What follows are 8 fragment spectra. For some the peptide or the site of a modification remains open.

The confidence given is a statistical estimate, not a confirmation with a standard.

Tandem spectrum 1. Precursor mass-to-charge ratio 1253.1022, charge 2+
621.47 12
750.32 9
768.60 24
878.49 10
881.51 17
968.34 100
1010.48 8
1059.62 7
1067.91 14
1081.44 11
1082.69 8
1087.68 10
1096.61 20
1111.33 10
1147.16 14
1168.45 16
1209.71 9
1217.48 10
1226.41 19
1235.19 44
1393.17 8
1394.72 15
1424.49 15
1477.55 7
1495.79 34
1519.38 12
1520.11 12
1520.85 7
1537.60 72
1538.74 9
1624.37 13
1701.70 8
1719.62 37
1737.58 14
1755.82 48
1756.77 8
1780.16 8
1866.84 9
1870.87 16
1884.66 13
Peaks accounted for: 621.47 (y5); 881.51 (y7 +LF); 968.34 (y8 +S); 1081.44 (y9 +I); 1209.71 (y10 +Q); 1394.72 (y12 +GQ); 1495.79 (y13 +T); 1755.82 (y15 +PY); 878.49 (y15++); 1870.87 (y16 +D); 1067.91 (y18++ +YT); 1096.61 (y19++ +G); 1147.16 (y20++ +T); 750.32 (b7); 1010.48 (b9 +PY); 1111.33 (b10 +T); 1168.45 (b11 +G); 1424.49 (b13 +QQ); 1537.60 (b14 +I); 1737.58 (b16 +SL); 1884.66 (b17 +F); 1477.55 (y13-H2O); 1087.68 (y19-H2O++); 1520.85 (b14-NH3); 1719.62 (b16-H2O); 1866.84 (b17-H2O); 1538.74 (b14 M+1); 1756.77 (y15 M+1)
Suggested sequence: (ac)-AVTGYTDPYTGQQISLFQAM(ox)QK
Certainty: highly likely
Theoretical neutral mass: 2504.1893 Da
Mass error: +0.2 ppm
From protein: Epiplakin (EPPK1, P58107)
Species: Homo sapiens
Precursor neutral mass: 2504.190 Da

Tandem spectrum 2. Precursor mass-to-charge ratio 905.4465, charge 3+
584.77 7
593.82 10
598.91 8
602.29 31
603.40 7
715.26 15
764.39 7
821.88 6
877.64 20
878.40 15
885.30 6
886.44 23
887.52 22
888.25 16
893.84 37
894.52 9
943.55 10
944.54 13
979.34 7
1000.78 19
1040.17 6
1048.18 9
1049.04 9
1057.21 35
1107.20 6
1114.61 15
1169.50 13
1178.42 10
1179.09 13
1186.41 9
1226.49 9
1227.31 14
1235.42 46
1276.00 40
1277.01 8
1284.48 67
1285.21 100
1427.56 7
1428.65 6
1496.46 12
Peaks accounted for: 602.29 (y5); 715.26 (y6 +L); 943.55 (y8 +DL); 1186.41 (y10 +NE); 979.34 (y17++); 1427.56 (b12); 821.88 (b14++ +TN); 886.44 (b15++ +E); 1000.78 (b17++ +DL); 1057.21 (b18++ +L); 1114.61 (b19++ +D); 1178.42 (b20++ +Q); 1235.42 (b21++ +L); 1284.48 (b22++ +V); 877.64 (b15-H2O++); 1048.18 (b18-H2O++); 1169.50 (b20-H2O++ or y10-NH3); 1226.49 (b21-NH3++ or b21-H2O++); 1276.00 (b22-H2O++ or b22-NH3++); 603.40 (y5 M+1); 1428.65 (b12 M+1)
Suggested sequence: (+26)-QEDKDDLDVTELTNEDLLDQLVK
Certainty: about even
Precursor neutral mass: 2713.318 Da

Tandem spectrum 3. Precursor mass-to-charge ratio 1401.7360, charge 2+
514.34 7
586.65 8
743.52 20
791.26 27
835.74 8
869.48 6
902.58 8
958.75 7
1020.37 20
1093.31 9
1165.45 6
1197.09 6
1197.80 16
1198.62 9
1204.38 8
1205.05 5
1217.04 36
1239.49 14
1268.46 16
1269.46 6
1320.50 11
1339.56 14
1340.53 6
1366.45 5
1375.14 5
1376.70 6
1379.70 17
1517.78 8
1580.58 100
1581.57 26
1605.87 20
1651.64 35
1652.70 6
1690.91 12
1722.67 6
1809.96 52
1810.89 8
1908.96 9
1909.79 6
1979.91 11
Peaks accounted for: 743.52 (y7); 1197.80 (y13); 1268.46 (y14 +A); 1339.56 (y15 +A); 1580.58 (y18 +PGS); 791.26 (y18++); 1651.64 (y19 +A); 1722.67 (y20 +A); 1809.96 (y21 +S); 1908.96 (y22 +V); 1979.91 (y23 +A); 1217.04 (y29++); 1376.70 (b17); 1605.87 (b20 +SAA); 1204.38 (b15-H2O); 1517.78 (b19-NH3); 1198.62 (y13 M+1); 1269.46 (y14 M+1); 1340.53 (y15 M+1); 1581.57 (y18 M+1); 1652.70 (y19 M+1); 1810.89 (y21 M+1); 1909.79 (y22 M+1)
Suggested sequence: LASVPAGGAVAVSAAPGSAAPAAGSAPAAAE(me)E(me)K
Certainty: less likely
Precursor neutral mass: 2801.457 Da

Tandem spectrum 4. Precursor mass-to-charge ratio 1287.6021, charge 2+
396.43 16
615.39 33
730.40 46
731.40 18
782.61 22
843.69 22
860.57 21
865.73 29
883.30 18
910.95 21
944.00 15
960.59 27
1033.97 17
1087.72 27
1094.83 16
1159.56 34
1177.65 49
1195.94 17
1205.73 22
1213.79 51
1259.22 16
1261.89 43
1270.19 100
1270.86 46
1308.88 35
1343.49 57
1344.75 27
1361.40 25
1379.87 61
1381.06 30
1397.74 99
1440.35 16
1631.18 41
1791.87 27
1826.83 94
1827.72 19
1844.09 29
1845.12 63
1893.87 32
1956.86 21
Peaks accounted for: 730.40 (y6); 843.69 (y7 +L); 1213.79 (y11); 1397.74 (y13 +PS); 944.00 (y19++); 1094.83 (y22++ +DVS); 1177.65 (b13); 1845.12 (b20); 615.39 (y5-H2O); 1344.75 (b15-NH3); 1826.83 (b20-H2O); 731.40 (y6 M+1); 1827.72 (b20-H2O M+1)
Suggested sequence: AVSEDVSNGSSGSPSPGDTLPW(ox)NLGK
Certainty: less likely
Other candidates: AVSEDVSNGSSGSPSPGDTLP(ox)WNLGK - less likely
These differ only in where the modification sits.
Precursor neutral mass: 2573.190 Da

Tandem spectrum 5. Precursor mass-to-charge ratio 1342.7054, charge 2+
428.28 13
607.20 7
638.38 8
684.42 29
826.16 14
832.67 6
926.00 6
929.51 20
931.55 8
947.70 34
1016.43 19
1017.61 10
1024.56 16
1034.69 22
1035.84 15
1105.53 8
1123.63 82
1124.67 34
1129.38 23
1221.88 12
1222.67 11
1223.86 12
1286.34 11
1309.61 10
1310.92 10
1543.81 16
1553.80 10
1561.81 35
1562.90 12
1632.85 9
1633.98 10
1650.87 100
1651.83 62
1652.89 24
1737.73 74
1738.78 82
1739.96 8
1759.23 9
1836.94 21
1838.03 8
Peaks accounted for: 684.42 (y7); 1123.63 (y11); 1222.67 (y12 +V); 1309.61 (y13 +S); 1553.80 (y15 +PF); 1650.87 (y16 +P); 826.16 (y16++); 1737.73 (y17 +S); 1836.94 (y18 +V); 1129.38 (y22++); 1221.88 (y24++ +GQ); 638.38 (b8); 947.70 (b11 +PLV); 1034.69 (b12 +S); 1561.81 (b17); 1105.53 (y11-H2O); 1632.85 (y16-H2O); 929.51 (b11-H2O); 1016.43 (b12-H2O); 1543.81 (b17-H2O); 428.28 (y4 or b6); 1035.84 (b12 M+1); 1124.67 (y11 M+1); 1562.90 (b17 M+1); 1651.83 (y16 M+1); 1738.78 (y17 M+1); 1838.03 (y18 M+1)
Suggested sequence: GGGAGQPLPLVSPPFSVPVQN(deam)GAQPPSK
Certainty: more likely than not
Precursor neutral mass: 2683.396 Da

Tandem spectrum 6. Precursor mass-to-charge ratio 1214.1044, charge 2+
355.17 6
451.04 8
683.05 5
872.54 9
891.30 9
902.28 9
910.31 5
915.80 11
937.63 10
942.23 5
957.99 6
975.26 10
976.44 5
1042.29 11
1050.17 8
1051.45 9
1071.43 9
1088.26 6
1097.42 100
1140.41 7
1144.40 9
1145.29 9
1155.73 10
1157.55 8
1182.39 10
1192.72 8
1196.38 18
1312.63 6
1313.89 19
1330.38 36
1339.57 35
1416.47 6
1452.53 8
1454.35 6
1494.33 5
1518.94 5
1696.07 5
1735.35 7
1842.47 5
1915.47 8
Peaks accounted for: 1097.42 (y9); 1339.57 (y11 +EI); 1452.53 (y12 +L); 1842.47 (y15 +FNE); 975.26 (b9); 1088.26 (b10 +L); 1330.38 (b12 +EI); 355.17 (b4-H2O); 1071.43 (b10-NH3); 1312.63 (b12-H2O); 976.44 (b9 M+1)
Suggested sequence: SGVEVLFNELEIPVE(me)EYSFGR
Certainty: less likely
Other candidates: SGVEVLFNELEIPVEE(me)YSFGR - less likely
These differ only in where the modification sits.
Precursor neutral mass: 2426.194 Da

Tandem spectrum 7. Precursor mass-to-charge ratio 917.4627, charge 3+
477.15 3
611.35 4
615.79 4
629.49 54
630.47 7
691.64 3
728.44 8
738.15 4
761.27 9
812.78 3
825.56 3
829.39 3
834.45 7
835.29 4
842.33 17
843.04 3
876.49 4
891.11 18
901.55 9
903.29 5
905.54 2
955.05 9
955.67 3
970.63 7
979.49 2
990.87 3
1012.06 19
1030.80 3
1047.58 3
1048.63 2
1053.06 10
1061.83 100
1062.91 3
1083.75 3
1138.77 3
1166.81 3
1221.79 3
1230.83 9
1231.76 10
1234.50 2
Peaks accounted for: 629.49 (y5); 728.44 (y6 +V); 842.33 (y7 +N); 970.63 (y8 +Q); 1083.75 (y9 +I); 1230.83 (y10 +F); 812.78 (y13++ +EYT); 1030.80 (y17++); 1234.50 (y20++ +PYF); 691.64 (b5); 901.55 (b7 +PI); 761.27 (b12++); 834.45 (b13++ +F); 891.11 (b14++ +I); 955.05 (b15++ +Q); 1012.06 (b16++ +N); 1061.83 (b17++ +V); 1166.81 (b19++ +PL); 611.35 (y5-H2O); 630.47 (y5 M+1)
Suggested sequence: (+26)-EKPYFPIPEEYTFIQNVPLEDR
Certainty: about even
Precursor neutral mass: 2749.366 Da

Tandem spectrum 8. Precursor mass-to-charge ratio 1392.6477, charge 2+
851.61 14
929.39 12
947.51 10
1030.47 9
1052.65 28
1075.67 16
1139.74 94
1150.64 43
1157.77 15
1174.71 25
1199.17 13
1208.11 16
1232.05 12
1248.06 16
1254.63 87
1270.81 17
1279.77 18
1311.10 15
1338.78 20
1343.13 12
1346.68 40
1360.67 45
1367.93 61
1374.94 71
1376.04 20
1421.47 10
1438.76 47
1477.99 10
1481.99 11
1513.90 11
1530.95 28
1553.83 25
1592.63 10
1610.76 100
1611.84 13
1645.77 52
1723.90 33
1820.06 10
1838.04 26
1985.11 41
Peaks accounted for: 851.61 (y7); 1052.65 (y9 +SN); 1139.74 (y10 +S); 1254.63 (y11 +D); 1367.93 (y12 +L); 1438.76 (y13 +A); 1553.83 (y14 +D); 1610.76 (y15 +G); 1723.90 (y16 +L); 1838.04 (y17 +N); 1985.11 (y18 +F); 1150.64 (y21++ +GE(me)D); 1208.11 (y22++ +D); 1279.77 (y23++ +E(me)); 947.51 (b8); 1174.71 (b10 +NL); 1346.68 (b12 +GD); 1530.95 (b14 +AL); 1645.77 (b15 +D); 1270.81 (y23-H2O++); 929.39 (b8-H2O); 1157.77 (b10-NH3); 1513.90 (b14-NH3); 1820.06 (b17 or y17-H2O); 1611.84 (y15 M+1)
Suggested sequence: LLE(me)DGE(me)DFNLGDALDSSNSM(ox)QTIQK
Certainty: about even
Other candidates: LLE(me)DGED(me)FNLGDALDSSNSM(ox)QTIQK - less likely; LLE(me)D(me)GEDFNLGDALDSSNSM(ox)QTIQK - less likely; LLED(me)GE(me)DFNLGDALDSSNSM(ox)QTIQK - less likely
These differ only in where the modification sits.
From protein: Keratin, type I cytoskeletal 18 (KRT18, P05783)
Location: 383-407
Species: Homo sapiens
Precursor neutral mass: 2783.281 Da

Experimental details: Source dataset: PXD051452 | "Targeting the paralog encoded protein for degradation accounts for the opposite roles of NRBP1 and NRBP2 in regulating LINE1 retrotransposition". The sample derives from Homo sapiens. CHAPS lysis, anti-NRBP1/2 or IgG immunoprecipitation on Protein G Dynabeads, 4–12% Bis-Tris gel, in-gel trypsin digestion; nanoLC C18 on LTQ Orbitrap XL (TOP5) or Orbitrap Elite (TOP25), data-dependent acquisition. For digestion, trypsin was used. Fragment masses are of low resolution, good to about 0.5 m/z.